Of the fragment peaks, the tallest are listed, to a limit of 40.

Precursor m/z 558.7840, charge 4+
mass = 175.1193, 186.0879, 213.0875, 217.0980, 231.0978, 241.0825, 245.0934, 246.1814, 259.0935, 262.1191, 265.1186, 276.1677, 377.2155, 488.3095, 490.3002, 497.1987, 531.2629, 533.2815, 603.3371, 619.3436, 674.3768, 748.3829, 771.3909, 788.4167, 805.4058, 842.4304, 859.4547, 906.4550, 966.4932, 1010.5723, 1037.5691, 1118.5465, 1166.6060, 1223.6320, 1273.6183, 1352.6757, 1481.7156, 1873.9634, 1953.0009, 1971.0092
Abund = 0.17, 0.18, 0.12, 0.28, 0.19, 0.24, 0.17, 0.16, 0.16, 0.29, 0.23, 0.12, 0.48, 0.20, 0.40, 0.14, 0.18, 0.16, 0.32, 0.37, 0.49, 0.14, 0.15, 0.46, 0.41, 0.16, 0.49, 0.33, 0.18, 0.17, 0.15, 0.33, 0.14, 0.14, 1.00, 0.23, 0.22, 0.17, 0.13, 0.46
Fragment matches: {"175.1193": "y1 +R", "276.1677": "y2 +T", "377.2155": "y3 +T", "490.3002": "y4 +L", "619.3436": "y5 +E", "748.3829": "y6 +E", "805.4058": "y7 +G", "906.4550": "y8 +T", "1873.9634": "y17", "1971.0092": "y18 +P", "262.1191": "b2 +FN", "1953.0009": "y18-H2O", "245.0934": "b2-NH3"}
Ranked matches:
* FNPPKVEGKDDVTGEELTTR - 99%
Molecular formula: C96H154N26O35
Precursor mass error: -0.0 ppm
Intensity explained: 35%
Protein's organism: Enterobacter cloacae
Order taken from the database: F1-N2, P4-V12

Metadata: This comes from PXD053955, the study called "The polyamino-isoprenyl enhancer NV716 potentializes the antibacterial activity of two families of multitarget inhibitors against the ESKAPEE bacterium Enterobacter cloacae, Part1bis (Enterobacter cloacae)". Biological source: Enterobacter cloacae. Recorded for this sample: strain: ATCC 23355; material: cell lysate; extract: streptavidin enrichment of click-labelled proteins. Proteins were subjected to digestion with trypsin. Spectra were acquired on Q Exactive Plus. Processing: isotope clusters collapsed and converted to charge 1; other peaks left as measured.